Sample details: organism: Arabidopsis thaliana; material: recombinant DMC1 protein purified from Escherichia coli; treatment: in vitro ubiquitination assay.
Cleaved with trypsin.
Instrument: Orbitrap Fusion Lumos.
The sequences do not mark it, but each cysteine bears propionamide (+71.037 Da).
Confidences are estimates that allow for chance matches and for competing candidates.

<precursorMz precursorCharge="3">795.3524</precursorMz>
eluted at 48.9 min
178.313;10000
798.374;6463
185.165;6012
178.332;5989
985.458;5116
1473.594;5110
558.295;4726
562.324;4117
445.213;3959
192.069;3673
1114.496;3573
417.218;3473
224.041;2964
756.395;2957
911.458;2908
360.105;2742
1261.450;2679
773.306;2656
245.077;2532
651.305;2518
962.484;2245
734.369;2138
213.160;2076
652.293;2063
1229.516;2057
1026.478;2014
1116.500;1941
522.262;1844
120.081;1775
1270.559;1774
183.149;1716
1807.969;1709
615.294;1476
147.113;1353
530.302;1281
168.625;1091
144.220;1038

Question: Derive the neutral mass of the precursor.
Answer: A neutral mass of 2383.035 Da follows from (m/z − 1.00728) × 3.

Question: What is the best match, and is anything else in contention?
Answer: LVEREENDEDEDLFEM(+15.99)IDK
Estimated probability: 0.99
Other possibilities: none in contention

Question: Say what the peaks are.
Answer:
120.081,Imm-F
147.113,y1
185.165,a2
213.160,b2
245.077,int. DE
360.105,int. DED
522.262,y4
651.305,y5
734.369,y6-CH4SO
756.395,b6
798.374,y6
911.458,y7
962.484,y8-CH4SO
985.458,b8
1026.478,y8
1114.496,b9
1229.516,b10
1270.559,y10
1473.594,b12